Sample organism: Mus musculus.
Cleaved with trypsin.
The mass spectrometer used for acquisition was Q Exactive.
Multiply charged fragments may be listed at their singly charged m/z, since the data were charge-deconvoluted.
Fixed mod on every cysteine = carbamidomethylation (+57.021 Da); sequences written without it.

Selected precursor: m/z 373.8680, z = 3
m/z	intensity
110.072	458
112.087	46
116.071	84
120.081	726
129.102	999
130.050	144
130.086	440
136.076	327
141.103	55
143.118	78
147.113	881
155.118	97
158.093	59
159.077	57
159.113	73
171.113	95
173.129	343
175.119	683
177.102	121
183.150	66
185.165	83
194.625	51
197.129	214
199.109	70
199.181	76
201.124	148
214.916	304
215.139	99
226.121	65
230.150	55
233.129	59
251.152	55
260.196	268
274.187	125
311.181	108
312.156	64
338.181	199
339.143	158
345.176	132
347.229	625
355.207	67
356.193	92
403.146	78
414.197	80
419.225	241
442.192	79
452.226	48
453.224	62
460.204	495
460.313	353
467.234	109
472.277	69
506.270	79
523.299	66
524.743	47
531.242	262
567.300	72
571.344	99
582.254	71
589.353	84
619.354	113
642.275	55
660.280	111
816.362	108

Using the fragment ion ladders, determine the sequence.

The precursor appears at m/z 373.8680 with charge 3+; its neutral mass is 1118.582 Da.

y series from the C-terminal end, starting value H2O + H+ (19.018):
y1 147.113: +128.095 = K
y2 260.196: +113.083 = L/I
y3 347.229: +87.033 = S
y4 460.313: +113.084 = L/I
y5 589.353: +129.040 = E
From the last y ion to the whole peptide (MH+): 530.24 = a stretch of undetermined residues

b series (read from the N-terminus; start 1.007, a proton):
b2 230.150: +229.143 = maybe K + T; order not shown
b3 345.176: +115.026 = D
b4 460.204: +115.028 = D
b5 531.242: +71.038 = A
b6 660.280: +129.038 = E

Combined: {229.143}DDAELSLK. These steps give only the mass of each gap. Any L could be I.

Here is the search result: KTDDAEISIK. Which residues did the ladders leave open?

The gap of 229.143 is KT, calculated 229.143.
The whole peptide comes to 1118.582 Da, against 1118.582 measured.

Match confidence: 99%
Annotated peaks: 129.102 [y1-H2O]; 130.086 [y1-NH3]; 147.113 [y1]; 230.150 [b2]; 260.196 [y2]; 345.176 [b3]; 347.229 [y3]; 403.146 [int(TDDA)]; 442.192 [b4-H2O]; 460.204 [b4]; 460.313 [y4]; 531.242 [b5]; 571.344 [y5-H2O]; 589.353 [y5]; 642.275 [b6-H2O]; 660.280 [b6]